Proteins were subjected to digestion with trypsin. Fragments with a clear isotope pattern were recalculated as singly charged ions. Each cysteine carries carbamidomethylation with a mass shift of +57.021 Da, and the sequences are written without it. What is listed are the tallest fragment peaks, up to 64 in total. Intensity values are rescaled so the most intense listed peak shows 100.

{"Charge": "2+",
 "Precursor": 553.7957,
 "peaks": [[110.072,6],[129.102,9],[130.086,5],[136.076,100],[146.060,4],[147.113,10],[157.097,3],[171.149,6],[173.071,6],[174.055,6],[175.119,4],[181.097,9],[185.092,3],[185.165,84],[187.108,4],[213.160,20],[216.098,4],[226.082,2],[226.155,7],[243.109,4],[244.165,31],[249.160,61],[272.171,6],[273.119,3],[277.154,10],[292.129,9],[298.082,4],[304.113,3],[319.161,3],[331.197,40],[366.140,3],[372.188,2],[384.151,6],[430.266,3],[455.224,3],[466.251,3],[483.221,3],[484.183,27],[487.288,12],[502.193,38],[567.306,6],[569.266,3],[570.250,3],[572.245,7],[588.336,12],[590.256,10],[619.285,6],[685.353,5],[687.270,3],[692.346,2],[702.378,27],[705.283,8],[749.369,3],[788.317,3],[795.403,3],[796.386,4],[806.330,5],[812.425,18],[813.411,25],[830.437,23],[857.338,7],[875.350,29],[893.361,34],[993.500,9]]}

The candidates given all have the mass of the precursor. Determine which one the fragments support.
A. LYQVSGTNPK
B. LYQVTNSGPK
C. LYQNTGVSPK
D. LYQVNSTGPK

C, peptide LYQNTGVSPK.

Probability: 0.99
Annotation: y1-H2O (129.102), y1-NH3 (130.086), Imm-Y (136.076), y1 (147.113), internal GV (157.097), internal SP (185.092), internal VS (187.108), internal NT (216.098), y2-H2O (226.155), internal QN (243.109), y2 (244.165), a2 (249.160), internal NTG (273.119), b2 (277.154), internal YQ (292.129), y3 (331.197), internal NTGV (372.188), y4 (430.266), y5 (487.288), y6 (588.336), y7-NH3 (685.353), y7 (702.378), y8-H2O (812.425), y8-NH3 (813.411), y8 (830.437), y9 (993.500)